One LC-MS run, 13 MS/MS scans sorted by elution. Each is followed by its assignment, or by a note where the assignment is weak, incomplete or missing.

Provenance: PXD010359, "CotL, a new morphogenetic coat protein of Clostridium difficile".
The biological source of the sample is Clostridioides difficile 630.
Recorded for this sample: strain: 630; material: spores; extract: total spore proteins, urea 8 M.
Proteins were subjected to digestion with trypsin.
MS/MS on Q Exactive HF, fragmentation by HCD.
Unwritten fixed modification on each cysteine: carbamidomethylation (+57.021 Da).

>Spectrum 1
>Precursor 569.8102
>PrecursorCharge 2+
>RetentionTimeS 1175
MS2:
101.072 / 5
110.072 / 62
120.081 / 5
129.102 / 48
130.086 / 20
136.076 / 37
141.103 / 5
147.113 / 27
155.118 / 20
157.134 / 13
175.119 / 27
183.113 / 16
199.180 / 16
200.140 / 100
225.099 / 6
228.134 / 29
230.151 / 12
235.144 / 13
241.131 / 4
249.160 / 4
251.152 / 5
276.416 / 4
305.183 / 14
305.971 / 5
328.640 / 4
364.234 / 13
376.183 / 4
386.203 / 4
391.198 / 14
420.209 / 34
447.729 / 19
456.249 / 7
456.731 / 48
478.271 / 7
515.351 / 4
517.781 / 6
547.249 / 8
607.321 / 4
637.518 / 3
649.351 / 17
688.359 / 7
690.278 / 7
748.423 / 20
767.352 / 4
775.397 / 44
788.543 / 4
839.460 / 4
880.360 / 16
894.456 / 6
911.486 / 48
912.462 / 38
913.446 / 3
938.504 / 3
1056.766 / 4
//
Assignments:
200.14	a2
129.10	y1-H2O
911.49	y8
136.08	immonium Y
420.21	y4
228.13	b2
147.11	y1
748.42	y7
130.09	y1-NH3
447.73	y8-NH3²⁺
649.35	y6
391.20	b3
305.18	y3
230.15	y2-H2O
456.25	y8²⁺
894.46	y8-NH3
Hits:
* NIYVTKDGTK, probable, 90%
Modifications: none; Calculated mass: 1137.6030 Da; Matched intensity: 50%; From protein: Cell surface protein cwp66 (cwp66, Q183M7)

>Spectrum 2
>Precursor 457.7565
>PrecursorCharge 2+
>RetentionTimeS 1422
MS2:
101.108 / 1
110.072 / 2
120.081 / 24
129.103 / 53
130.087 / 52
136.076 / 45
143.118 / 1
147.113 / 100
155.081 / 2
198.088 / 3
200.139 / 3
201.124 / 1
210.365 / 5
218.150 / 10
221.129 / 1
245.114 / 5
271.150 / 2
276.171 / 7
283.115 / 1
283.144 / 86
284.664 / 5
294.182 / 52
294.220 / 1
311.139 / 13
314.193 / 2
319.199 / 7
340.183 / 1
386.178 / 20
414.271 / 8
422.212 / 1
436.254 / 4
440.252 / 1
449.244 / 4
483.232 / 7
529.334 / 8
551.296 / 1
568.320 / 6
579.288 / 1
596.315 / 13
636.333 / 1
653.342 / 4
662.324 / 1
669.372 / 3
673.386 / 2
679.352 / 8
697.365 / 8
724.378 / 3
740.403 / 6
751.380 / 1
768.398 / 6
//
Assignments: -
Hits: not identified

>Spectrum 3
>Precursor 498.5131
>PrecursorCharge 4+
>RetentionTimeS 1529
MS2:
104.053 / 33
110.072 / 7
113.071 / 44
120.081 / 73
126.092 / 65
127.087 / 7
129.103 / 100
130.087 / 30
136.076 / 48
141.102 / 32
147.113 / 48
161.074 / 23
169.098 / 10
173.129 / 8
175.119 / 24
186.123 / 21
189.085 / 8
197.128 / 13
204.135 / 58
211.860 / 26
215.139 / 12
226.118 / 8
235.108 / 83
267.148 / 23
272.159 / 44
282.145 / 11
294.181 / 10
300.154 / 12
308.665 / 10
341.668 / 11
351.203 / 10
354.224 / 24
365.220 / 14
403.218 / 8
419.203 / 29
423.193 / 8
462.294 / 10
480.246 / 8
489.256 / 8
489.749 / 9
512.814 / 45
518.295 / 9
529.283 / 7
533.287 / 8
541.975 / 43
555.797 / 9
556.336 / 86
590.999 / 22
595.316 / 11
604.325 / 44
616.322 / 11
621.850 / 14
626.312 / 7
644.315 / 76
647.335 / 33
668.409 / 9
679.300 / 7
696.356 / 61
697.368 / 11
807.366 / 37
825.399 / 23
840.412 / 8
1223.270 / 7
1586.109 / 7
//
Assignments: -
Hits: unknown

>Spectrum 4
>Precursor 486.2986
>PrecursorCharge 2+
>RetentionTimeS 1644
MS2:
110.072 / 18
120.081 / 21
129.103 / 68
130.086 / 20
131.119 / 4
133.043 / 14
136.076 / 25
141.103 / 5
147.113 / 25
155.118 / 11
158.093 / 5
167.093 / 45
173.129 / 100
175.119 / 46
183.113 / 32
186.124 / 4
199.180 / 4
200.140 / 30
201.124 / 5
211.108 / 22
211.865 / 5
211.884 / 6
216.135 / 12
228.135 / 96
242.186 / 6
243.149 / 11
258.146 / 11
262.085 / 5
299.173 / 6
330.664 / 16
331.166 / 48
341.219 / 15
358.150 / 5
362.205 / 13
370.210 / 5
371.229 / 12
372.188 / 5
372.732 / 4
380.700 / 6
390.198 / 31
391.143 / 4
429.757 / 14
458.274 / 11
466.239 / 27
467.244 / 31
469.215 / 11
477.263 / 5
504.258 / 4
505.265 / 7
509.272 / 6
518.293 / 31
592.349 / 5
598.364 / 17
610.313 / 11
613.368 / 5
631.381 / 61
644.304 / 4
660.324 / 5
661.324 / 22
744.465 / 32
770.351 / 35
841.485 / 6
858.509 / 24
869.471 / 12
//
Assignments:
228.14	b2
129.10	y1-H2O
631.38	y5
744.47	y6
390.20	y3
518.29	y4
200.14	a2
147.11	y1
858.51	y7
211.11	b2-NH3
130.09	y1-NH3
341.22	b3
429.76	y7²⁺
258.15	y2-H2O
841.49	y7-NH3
613.37	y5-H2O
372.19	y3-H2O
372.73	y6²⁺
Hits:
* LNILKNEK, probable, 95%
Modifications: none; Calculated mass: 970.5811 Da; Matched intensity: 41%; From protein: UDP-N-acetylmuramoyl-tripeptide--D-alanyl-D-alanine ligase (murF, Q182Y9)

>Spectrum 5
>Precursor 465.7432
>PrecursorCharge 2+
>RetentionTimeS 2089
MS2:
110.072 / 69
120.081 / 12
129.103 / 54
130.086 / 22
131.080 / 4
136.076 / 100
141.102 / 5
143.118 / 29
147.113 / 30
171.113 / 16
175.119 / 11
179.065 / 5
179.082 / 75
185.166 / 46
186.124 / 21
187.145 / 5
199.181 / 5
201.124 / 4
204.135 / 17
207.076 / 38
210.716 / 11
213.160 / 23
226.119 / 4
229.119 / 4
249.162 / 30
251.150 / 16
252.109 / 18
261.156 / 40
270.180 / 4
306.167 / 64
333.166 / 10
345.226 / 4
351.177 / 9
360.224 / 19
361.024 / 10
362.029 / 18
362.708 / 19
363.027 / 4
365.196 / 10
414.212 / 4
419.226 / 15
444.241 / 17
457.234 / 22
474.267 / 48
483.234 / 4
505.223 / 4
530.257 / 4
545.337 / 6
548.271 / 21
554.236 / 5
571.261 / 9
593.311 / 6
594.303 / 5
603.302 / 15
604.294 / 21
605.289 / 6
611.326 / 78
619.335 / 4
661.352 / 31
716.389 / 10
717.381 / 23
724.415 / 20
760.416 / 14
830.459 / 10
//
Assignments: -
Hits: none found

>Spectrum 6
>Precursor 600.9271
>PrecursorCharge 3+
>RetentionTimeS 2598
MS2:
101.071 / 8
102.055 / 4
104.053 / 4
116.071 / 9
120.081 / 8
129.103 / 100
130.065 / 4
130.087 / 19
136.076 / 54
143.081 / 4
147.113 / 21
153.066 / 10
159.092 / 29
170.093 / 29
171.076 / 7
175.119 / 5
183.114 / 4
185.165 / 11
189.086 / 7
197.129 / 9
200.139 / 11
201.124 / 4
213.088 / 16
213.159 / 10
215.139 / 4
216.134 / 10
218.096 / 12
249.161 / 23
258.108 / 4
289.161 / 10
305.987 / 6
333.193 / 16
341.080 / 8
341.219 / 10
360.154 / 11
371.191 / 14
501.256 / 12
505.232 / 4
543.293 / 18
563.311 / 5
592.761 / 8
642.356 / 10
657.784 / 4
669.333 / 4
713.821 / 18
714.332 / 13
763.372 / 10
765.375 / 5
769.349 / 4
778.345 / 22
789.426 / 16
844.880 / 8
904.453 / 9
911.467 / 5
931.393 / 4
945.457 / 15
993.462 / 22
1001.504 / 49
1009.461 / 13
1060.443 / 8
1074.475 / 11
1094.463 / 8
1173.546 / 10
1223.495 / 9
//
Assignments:
129.10	y1-H2O
136.08	immonium Y
159.09	immonium W
778.35	y11²⁺
147.11	y1
130.09	y1-NH3
713.82	y10²⁺
333.19	y2
218.10	a2
592.76	y8²⁺
102.06	immonium E
104.05	immonium M
769.35	y11-H2O²⁺
Hits:
* NMEIECRNEEYWK, probable, 90%
Modifications: only the fixed ones; Calculated mass: 1799.7607 Da; Matched intensity: 37%; From protein: Magnesium transport ATPase, MgtC/SapB family (CD630_32700, Q180B3)

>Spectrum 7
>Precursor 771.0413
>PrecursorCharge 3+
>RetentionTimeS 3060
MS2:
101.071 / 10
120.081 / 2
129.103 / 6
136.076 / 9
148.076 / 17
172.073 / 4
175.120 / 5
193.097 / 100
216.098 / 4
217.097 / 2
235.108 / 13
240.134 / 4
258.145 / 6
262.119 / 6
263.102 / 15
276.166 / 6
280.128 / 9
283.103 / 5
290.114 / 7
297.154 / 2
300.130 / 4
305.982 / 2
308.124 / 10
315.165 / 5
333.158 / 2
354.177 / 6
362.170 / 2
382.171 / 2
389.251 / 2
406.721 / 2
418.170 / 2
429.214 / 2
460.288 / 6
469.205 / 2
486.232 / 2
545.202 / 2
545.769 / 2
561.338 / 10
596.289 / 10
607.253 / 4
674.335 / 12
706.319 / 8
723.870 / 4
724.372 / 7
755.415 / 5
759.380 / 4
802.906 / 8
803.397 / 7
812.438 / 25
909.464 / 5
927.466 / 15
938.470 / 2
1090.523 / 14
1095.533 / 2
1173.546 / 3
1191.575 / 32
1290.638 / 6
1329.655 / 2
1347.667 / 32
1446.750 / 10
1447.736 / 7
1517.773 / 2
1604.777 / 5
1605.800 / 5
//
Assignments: -
Hits: not identified

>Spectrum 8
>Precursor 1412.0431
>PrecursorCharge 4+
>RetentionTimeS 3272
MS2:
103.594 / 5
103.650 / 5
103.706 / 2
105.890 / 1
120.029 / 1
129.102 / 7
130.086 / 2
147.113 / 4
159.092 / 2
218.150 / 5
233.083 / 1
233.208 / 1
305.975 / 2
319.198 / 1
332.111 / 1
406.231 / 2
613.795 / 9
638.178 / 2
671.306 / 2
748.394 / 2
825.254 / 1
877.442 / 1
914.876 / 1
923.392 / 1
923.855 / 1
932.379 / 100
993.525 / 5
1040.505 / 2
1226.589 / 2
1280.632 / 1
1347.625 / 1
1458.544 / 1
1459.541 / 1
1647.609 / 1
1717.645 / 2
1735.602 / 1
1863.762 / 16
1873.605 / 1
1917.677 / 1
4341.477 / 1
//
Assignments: -
Hits: none found

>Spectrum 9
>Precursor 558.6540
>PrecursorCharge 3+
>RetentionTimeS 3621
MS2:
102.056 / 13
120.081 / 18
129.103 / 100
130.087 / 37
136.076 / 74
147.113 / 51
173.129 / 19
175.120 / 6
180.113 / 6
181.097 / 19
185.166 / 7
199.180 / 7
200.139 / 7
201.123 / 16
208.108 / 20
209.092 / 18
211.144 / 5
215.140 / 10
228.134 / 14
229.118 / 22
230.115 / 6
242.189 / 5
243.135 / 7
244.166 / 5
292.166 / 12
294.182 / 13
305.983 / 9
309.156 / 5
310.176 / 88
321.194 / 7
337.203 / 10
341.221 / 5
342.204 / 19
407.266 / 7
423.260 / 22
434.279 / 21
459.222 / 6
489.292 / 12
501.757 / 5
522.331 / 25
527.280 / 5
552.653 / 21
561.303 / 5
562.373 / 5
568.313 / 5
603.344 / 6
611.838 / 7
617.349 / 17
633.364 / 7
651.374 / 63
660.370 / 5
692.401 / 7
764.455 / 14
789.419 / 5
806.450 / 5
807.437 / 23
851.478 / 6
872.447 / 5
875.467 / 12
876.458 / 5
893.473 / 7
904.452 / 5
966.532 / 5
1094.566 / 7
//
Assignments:
129.10	y1-H2O
310.18	y2
136.08	immonium Y
651.37	y5
147.11	y1
130.09	y1-NH3
522.33	y4
423.26	y3
229.12	internal EV
552.65	precursor-H2O³⁺
434.28	b4-H2O
208.11	b2-H2O
173.13	internal SI-CO
342.20	internal IEV
209.09	b2-NH3
617.35	b11-H2O²⁺
201.12	internal SI
764.46	y6
102.06	immonium E
292.17	y2-H2O
215.14	internal IE-CO
633.36	y5-H2O
243.14	internal IE
321.19	b3-H2O
1094.57	y9
692.40	b6-NH3
893.47	b8-NH3
611.84	y10²⁺
851.48	y7
459.22	internal KENS
562.37	b5-H2O
806.45	b7-NH3
211.14	internal PL
242.19	internal LK
Hits:
* QPLLKENSIEVIYK, secure, 99%
Modifications: none; Calculated mass: 1672.9400 Da; Matched intensity: 76%; From protein: Uncharacterized protein (CD630_27160, Q183F1)

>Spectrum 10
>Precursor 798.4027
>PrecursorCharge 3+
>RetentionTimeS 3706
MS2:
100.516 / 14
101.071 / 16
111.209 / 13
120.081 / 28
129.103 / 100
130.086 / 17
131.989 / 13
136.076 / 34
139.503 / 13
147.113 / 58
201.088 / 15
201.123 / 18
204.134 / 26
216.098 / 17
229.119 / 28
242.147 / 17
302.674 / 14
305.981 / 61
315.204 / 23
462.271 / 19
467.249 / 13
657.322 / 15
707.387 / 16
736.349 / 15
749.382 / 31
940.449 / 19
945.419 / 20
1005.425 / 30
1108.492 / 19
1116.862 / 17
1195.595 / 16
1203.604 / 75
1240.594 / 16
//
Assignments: -
Hits: no confident match

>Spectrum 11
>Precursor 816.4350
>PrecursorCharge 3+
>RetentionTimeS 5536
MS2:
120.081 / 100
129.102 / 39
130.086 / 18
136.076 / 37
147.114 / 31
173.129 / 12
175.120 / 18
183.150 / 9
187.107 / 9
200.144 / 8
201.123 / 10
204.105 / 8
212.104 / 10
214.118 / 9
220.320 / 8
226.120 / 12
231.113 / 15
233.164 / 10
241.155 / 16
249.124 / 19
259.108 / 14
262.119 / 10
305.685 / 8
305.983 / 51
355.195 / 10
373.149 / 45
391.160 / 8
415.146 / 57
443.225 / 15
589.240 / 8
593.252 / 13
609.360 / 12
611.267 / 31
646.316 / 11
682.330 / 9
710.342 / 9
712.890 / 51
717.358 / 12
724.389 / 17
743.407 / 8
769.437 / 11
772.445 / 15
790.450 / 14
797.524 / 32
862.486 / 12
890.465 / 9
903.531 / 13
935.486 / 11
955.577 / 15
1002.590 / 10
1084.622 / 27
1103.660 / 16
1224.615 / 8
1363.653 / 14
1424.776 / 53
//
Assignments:
120.08	immonium F
1424.78	y13
712.89	y13²⁺
373.15	b3-H2O
129.10	y1-H2O
797.52	y7
147.11	y1
1084.62	y10
249.12	a2
130.09	y1-NH3
955.58	y9
259.11	b2-H2O
1363.65	b12
173.13	internal SL-CO
862.49	y16²⁺
769.44	y14²⁺
201.12	internal SL
212.10	internal PN
262.12	internal FN
187.11	internal SV
391.16	b3
Hits:
* EFNFSVVSLPNEEGTPLQAIKK, probable, 90%
Modifications: none; Calculated mass: 2446.2744 Da; Matched intensity: 51%; From protein: V-type sodium ATP synthase subunit I (atpI, Q184E8)

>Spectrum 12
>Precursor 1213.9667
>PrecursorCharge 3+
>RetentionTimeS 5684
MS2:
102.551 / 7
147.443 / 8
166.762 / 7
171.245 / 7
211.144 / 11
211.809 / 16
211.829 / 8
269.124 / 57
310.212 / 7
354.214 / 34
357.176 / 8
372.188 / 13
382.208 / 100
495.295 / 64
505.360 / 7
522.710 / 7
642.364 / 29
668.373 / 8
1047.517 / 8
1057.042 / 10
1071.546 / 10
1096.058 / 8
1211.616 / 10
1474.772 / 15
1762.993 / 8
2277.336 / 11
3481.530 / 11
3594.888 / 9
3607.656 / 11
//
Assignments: -
Hits: no peptide assigned

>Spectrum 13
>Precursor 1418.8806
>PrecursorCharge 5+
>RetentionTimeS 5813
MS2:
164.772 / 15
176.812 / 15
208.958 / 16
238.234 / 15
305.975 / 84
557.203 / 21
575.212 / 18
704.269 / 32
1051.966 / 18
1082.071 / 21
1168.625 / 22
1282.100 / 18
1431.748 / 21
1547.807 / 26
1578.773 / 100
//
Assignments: -
Hits: no peptide assigned